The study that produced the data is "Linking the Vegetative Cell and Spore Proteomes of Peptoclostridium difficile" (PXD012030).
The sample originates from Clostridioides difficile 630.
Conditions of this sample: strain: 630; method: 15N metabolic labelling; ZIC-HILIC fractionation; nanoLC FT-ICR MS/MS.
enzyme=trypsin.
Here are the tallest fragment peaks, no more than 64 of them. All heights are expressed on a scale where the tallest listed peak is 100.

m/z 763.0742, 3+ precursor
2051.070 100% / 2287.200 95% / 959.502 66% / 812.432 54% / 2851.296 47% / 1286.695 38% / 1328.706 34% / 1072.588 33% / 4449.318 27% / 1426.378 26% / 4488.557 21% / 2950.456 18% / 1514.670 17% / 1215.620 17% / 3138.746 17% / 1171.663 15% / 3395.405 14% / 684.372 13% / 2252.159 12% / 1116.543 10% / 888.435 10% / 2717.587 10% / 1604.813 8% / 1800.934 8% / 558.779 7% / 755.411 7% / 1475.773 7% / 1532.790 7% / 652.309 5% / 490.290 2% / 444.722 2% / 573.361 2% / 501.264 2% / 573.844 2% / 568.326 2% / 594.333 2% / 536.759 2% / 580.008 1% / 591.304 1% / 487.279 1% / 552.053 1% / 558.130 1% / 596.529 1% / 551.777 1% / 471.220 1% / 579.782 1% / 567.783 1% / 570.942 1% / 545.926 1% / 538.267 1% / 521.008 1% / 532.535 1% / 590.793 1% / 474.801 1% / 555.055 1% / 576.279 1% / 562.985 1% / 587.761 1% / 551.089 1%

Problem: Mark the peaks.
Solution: 490.290 -> y4 | 684.372 -> y6 +GH | 755.411 -> y7 +A | 812.432 -> y8 +G | 959.502 -> y9 +F | 1072.588 -> y10 +L | 1171.663 -> y11 +V | 1286.695 -> y12 +D | 1800.934 -> y17 | 2051.070 -> y19 +HL | 487.279 -> b4 | 888.435 -> b8 | 444.722 -> b8^2 | 501.264 -> b9^2 +I | 1116.543 -> b10 +D | 558.779 -> b10^2 | 1215.620 -> b11 +V | 1328.706 -> b12 +L | 1475.773 -> b13 +F | 1532.790 -> b14 +G | 2287.200 -> prec

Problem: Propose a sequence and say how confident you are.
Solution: {"HVHLSQADIDVLFGAGHELTK": "firm"}

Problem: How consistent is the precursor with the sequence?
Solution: +11.0 ppm, based on a calculated m/z of 763.0658.

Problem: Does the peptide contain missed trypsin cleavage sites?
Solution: No missed cleavages.